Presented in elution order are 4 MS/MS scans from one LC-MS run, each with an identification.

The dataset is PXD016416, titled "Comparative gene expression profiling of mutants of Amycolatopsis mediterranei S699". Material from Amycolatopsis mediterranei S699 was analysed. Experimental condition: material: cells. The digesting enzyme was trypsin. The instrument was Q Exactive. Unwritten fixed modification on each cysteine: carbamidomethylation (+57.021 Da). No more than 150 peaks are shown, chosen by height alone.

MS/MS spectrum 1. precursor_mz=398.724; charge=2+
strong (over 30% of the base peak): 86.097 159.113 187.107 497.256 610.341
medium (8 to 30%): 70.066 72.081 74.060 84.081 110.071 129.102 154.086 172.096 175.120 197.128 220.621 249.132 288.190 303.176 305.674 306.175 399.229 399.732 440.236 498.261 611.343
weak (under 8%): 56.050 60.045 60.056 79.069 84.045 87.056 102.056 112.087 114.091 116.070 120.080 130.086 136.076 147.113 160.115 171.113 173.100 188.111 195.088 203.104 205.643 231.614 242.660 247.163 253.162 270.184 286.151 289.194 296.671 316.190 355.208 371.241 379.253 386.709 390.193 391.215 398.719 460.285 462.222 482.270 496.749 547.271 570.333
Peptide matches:
1) SVLGHGAR, very high, 99%
Assigned peaks: {"60.045": "a1", "72.081": "immonium V", "86.097": "immonium L/I", "110.071": "immonium H", "112.087": "immonium R-NH3", "159.113": "a2", "160.115": "a2 isotope", "171.113": "int(LG)", "175.120": "y1", "187.107": "b2", "188.111": "b2 isotope", "195.088": "int(GH)", "220.621": "y4(2+)", "249.132": "y5(2+)", "286.151": "y3-NH3", "303.176": "y3", "305.674": "y6(2+)", "306.175": "y6(2+) isotope", "355.208": "y7(2+)", "440.236": "y4", "497.256": "y5", "498.261": "y5 isotope", "610.341": "y6", "611.343": "y6 isotope"}

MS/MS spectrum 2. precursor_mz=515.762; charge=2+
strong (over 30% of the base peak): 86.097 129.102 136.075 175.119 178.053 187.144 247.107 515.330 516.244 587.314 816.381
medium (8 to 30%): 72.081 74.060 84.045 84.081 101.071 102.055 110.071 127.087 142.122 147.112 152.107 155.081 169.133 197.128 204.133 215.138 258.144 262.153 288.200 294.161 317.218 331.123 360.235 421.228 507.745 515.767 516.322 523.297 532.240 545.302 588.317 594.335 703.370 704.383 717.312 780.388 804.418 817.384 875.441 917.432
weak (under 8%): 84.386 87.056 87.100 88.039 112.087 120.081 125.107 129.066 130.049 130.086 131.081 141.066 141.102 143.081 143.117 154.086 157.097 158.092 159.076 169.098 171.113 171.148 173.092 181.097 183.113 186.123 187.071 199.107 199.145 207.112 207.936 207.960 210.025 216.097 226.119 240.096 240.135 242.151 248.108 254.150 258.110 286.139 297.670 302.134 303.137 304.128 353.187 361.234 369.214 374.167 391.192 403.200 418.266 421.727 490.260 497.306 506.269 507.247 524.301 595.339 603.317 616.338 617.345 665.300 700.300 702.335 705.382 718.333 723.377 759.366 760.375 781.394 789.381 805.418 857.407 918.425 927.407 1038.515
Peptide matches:
1) LTGGDPVTDR, very high, 99%
Assigned peaks: {"72.081": "immonium V", "74.060": "immonium T", "86.097": "immonium L/I", "87.100": "immonium L/I isotope", "88.039": "immonium D", "112.087": "immonium R-NH3", "158.092": "y1-NH3", "175.119": "y1", "187.144": "a2", "197.128": "b2-H2O", "215.138": "b2", "216.097": "int(TGG)", "254.150": "b3-H2O", "294.161": "y5(2+)", "331.123": "int(TGGD)", "374.167": "y3-NH3", "391.192": "y3", "490.260": "y4", "507.247": "precursor-NH3(2+)", "587.314": "y5", "588.317": "y5 isotope", "702.335": "y6", "759.366": "y7", "760.375": "y7 isotope", "816.381": "y8", "817.384": "y8 isotope", "917.432": "y9"}

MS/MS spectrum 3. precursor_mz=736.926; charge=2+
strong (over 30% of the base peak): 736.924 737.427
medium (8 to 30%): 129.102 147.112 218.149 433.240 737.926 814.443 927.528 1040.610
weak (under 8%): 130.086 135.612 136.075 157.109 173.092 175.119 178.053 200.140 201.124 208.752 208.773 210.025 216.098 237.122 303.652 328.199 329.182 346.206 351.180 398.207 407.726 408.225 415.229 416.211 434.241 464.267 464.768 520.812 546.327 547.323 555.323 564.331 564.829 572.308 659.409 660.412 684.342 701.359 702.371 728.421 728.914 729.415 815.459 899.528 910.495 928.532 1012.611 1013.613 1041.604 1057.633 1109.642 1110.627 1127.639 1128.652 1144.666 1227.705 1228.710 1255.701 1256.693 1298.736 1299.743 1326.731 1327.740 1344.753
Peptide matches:
1) RSQTVEIIISQAK, very high, 99%
Assigned peaks: {"129.102": "y1-H2O", "130.086": "y1-NH3", "147.112": "y1", "200.140": "y2-H2O", "201.124": "y2-NH3", "216.098": "int(SQ)", "218.149": "y2", "328.199": "y3-H2O", "329.182": "y3-NH3", "346.206": "y3", "351.180": "b6(2+)", "407.726": "b7(2+)", "408.225": "b7(2+) isotope", "415.229": "y4-H2O", "416.211": "y4-NH3", "433.240": "y4", "434.241": "y4 isotope", "464.267": "b8(2+)", "464.768": "b8(2+) isotope", "520.812": "b9(2+)", "546.327": "y5", "555.323": "b10-H2O(2+)", "564.331": "b10(2+)", "564.829": "b10(2+) isotope", "572.308": "b5", "659.409": "y6", "660.412": "y6 isotope", "684.342": "b6-NH3", "701.359": "b6", "728.421": "precursor-NH3(2+)", "736.924": "precursor(2+)", "737.427": "precursor(2+) isotope", "737.926": "precursor(2+) 2nd isotope", "814.443": "b7", "899.528": "a8", "910.495": "b8-NH3", "927.528": "b8", "928.532": "b8 isotope", "1012.611": "a9", "1013.613": "a9 isotope", "1040.610": "b9", "1041.604": "b9 isotope", "1109.642": "b10-H2O", "1110.627": "b10-NH3", "1127.639": "b10", "1128.652": "b10 isotope", "1227.705": "a11", "1228.710": "a11 isotope", "1255.701": "b11", "1298.736": "y12-H2O", "1299.743": "y12-H2O isotope", "1326.731": "b12", "1327.740": "b12 isotope"}

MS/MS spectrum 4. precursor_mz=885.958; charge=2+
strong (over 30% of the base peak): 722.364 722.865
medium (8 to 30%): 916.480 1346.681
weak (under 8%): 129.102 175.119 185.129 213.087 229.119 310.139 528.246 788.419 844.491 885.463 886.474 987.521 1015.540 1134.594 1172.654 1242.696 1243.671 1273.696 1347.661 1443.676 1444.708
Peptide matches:
1) LDVPPDFAGAAAALESAR, high, 90%
Assigned peaks: {"175.119": "y1", "185.129": "int(AL)", "213.087": "int(PD)", "229.119": "b2", "310.139": "int(PPD)", "528.246": "int(PPDFA)", "722.364": "y15(2+)", "722.865": "y15(2+) isotope", "788.419": "y8", "916.480": "y10", "987.521": "y11", "1134.594": "y12", "1346.681": "y14"}